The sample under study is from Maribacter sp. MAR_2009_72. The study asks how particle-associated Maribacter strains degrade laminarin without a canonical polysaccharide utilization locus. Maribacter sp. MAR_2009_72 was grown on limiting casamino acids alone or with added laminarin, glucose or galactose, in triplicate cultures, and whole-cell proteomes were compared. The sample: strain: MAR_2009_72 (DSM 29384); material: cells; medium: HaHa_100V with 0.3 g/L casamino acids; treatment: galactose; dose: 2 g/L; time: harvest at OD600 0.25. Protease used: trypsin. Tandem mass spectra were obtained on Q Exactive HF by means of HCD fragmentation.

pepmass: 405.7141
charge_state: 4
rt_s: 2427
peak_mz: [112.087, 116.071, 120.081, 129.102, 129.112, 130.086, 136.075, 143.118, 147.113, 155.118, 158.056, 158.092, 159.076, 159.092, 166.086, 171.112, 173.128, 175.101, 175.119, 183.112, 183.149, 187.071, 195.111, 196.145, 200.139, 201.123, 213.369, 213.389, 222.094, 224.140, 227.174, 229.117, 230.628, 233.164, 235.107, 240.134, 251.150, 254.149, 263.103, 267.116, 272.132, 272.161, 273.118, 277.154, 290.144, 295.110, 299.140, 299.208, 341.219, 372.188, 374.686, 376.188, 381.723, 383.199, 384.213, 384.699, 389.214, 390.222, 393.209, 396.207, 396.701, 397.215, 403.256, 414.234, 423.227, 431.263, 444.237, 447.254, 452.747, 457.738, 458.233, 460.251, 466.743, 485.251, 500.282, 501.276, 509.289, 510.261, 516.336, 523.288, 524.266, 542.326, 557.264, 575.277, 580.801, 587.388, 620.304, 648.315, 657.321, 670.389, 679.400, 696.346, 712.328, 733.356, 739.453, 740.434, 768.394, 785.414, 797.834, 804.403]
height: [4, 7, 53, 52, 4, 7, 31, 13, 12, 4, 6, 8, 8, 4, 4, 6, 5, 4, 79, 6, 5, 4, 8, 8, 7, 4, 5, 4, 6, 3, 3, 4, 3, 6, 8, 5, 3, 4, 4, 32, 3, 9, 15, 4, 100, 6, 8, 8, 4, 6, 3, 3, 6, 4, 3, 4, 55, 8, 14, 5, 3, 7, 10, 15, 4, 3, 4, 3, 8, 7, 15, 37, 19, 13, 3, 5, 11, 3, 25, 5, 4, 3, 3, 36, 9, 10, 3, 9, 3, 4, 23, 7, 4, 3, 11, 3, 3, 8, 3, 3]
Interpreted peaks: 175.119: y1; 290.144: y2; 389.214: y3; 195.111: y3 2+; 460.251: y4; 230.628: y4 2+; 575.277: y5; 200.139: b2; 299.208: b3; 414.234: b4; 542.326: b5; 670.389: b6; 785.414: b7; 393.209: b7 2+; 466.743: b8 2+; 523.288: b9 2+; 580.801: b10 2+; 444.237: b12 3+; 158.092: y1-NH3; 272.132: y2-H2O; 273.118: y2-NH3; 372.188: y3-NH3; 557.264: y5-H2O; 183.112: b2-NH3; 768.394: b7-NH3; 384.699: b7-NH3 2+; 457.738: b8-H2O 2+; 458.233: b8-NH3 2+; 143.118: internal AV-CO; 159.076: internal DA-CO; 171.112: internal AV; 187.071: internal DA; 201.123: internal LD-CO; 229.117: internal LD; 235.107: internal DF-CO; 263.103: internal DF; 376.188: internal DFL; 112.087: imm(R-NH3); 120.081: imm(F); 129.112: imm(R)
Interpretation: KAVDKQDFLDAVDR (99%)
Mods: none; Formula: C70H114N20O24; Monoisotopic mass: 1618.8315 Da; Precursor error: -2.6 ppm; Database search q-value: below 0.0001; Precursor neutral mass: 1618.827 Da; Order not fixed by the main ion series: K1-A2